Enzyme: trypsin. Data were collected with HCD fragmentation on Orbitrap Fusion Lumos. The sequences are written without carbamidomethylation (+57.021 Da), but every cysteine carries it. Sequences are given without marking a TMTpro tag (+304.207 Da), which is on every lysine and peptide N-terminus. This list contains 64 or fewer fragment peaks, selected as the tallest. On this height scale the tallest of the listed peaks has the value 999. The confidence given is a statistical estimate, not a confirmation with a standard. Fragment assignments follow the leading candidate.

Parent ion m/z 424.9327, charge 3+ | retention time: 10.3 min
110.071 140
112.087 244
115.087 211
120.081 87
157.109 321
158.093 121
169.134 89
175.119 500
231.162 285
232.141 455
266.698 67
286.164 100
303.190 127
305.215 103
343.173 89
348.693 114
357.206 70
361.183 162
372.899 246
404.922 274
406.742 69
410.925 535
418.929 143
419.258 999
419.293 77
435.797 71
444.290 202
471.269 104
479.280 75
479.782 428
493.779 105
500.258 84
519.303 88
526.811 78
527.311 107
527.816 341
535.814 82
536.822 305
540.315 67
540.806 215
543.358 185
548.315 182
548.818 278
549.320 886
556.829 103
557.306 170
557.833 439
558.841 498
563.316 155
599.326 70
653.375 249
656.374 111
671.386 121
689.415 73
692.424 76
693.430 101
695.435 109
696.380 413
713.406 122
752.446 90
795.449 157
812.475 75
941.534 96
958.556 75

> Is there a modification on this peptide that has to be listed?
None to report.

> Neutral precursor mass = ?
That works out to 1271.776 Da: (m/z − 1.00728) × 3.

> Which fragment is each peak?
y1+	175.119
y2+	232.141
y3+	361.183
y6+	713.406
y6++	357.206
y7+	812.475
y7++	406.742
b1++	231.162
y1-H2O+	157.109
y1-NH3+	158.093
y3-H2O+	343.173
y4-NH3+	500.258
y5-NH3+	599.326
y6-NH3+	696.380
y6-NH3++	348.693
y7-NH3+	795.449
b2-NH3+	543.358
precursor-H2O+++	418.929
precursor-NH3+++	419.258
imm R-NH3	112.087
tag ion	305.215

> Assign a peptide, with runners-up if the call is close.
RVPVREGR
Reliability: firm, 99%

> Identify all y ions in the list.
y1, y2, y3, y6 and y7.

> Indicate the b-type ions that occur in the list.
b1.